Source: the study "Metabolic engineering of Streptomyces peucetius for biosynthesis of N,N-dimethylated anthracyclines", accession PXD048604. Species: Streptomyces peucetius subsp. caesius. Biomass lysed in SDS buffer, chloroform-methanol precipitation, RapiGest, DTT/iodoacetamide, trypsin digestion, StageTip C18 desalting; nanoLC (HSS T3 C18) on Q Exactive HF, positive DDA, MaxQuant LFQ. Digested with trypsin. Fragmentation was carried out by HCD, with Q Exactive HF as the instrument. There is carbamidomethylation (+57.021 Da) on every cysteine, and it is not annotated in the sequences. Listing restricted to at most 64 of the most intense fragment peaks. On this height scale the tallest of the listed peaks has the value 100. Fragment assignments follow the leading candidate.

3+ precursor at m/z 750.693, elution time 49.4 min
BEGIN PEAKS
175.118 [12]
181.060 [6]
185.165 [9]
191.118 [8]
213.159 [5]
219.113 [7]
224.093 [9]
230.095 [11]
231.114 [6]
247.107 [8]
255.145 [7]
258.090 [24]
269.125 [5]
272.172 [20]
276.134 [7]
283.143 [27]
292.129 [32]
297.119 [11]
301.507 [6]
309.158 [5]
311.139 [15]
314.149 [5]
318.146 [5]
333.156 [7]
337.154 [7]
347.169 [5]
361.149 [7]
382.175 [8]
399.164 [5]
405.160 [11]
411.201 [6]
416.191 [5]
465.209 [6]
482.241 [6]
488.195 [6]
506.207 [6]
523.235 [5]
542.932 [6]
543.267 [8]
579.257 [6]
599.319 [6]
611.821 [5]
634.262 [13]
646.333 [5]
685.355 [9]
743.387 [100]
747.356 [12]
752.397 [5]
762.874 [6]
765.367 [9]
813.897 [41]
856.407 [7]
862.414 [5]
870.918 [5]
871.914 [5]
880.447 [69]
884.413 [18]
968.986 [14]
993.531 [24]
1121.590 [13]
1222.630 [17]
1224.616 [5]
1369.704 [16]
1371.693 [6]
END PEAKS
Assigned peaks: 175.118: y1 +R, 272.172: y2 +P, 646.333: y5 +TCI, 743.387: y6 +P, 880.447: y7 +H, 993.531: y8 +I, 1121.590: y9 +Q, 1222.630: y10 +T, 611.821: y10++, 1369.704: y11 +F, 685.355: y11++, 765.367: y12++ +C, 813.897: y13++ +P, 870.918: y14++ +N, 292.129: b3 +GAY, 255.145: y2-NH3, 191.118: int. FA-CO, 219.113: int. FA, 230.095: int. PC-CO, 258.090: int. PC, 283.143: int. YF-CO, 311.139: int. YF, 333.156: int. FAN, 382.175: int. AYF, 405.160: int. PCF, 506.207: int. PCFT, 634.262: int. PCFTQ
Ranking:
#1 GAYFANPCFTQIHPTCIPR, probability 99%
PTMs: only the fixed ones; Monoisotopic mass: 2249.0510 Da; Bonds covered: 13 of 18; Observed mass: 2249.057 Da; Order not shown by the fragments: G1-Y3, F4-A5, T15-I17